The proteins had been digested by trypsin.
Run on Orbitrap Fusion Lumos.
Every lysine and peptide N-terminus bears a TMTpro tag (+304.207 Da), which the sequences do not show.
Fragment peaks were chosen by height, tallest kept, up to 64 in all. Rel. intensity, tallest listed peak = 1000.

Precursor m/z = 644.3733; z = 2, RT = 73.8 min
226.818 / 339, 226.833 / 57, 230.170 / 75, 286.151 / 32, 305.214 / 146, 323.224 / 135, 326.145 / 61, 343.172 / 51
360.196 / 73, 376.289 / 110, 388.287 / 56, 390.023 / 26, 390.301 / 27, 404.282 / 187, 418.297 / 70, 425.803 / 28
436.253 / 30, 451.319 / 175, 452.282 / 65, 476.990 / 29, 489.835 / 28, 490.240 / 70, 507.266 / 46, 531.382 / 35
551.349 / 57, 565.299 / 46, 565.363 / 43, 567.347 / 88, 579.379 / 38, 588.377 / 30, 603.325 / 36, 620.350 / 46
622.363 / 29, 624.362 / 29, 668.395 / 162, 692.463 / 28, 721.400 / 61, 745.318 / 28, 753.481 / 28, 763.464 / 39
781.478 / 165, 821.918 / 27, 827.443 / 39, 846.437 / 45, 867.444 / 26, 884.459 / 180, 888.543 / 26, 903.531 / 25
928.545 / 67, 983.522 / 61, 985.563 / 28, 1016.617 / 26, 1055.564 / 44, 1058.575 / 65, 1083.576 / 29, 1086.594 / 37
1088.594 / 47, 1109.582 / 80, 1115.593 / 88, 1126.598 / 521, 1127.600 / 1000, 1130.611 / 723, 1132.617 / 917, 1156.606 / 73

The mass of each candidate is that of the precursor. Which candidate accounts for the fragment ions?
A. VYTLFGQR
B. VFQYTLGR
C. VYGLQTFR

(A)
b and y ions matched in the spectrum: 11 for A, 3 for B and 5 for C.

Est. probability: 0.99
Annotation: 404.282 b1, 884.459 y7, 781.478 b4, 668.395 b3, 305.214 intact tag, 376.289 a1, 567.347 b2, 360.196 y3, 490.240 y4-17, 928.545 b5, 721.400 y6, 343.172 y3-17, 620.350 y5, 507.266 y4, 763.464 b4-18, 603.325 y5-17, 286.151 y2-17, 753.481 a4, 985.563 b6, 867.444 y7-17